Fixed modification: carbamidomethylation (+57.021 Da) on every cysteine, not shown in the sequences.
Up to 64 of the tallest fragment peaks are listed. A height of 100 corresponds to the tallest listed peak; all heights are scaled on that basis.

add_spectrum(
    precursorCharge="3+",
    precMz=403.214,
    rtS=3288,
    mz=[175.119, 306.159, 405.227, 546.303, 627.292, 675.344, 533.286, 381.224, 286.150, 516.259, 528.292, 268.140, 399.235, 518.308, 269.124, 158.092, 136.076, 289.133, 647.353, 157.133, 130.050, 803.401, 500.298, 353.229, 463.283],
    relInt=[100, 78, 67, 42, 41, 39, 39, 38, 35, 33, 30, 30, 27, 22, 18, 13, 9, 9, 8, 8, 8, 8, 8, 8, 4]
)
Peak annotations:
- y1, 175.119
- y2, 306.159
- y3, 405.227
- y4, 533.286
- b2, 286.150
- b3, 399.235
- b4, 546.303
- b5, 675.344
- b6, 803.401
- y1-NH3, 158.092
- y2-NH3, 289.133
- y4-NH3, 516.259
- b2-H2O, 268.140
- b2-NH3, 269.124
- b3-H2O, 381.224
- b4-H2O, 528.292
- a4, 518.308
- a5, 647.353
Best match: ERLFEQVMR, 99%
Theoretical neutral mass: 1206.6179 Da
Bonds covered: 7 of 8
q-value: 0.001

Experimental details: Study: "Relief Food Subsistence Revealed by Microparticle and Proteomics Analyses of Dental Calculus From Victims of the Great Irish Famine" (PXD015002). Species of origin: Homo sapiens. Recorded for this sample: material: dental calculus (archaeological). The proteins were cleaved with trypsin. The instrument used was Q Exactive.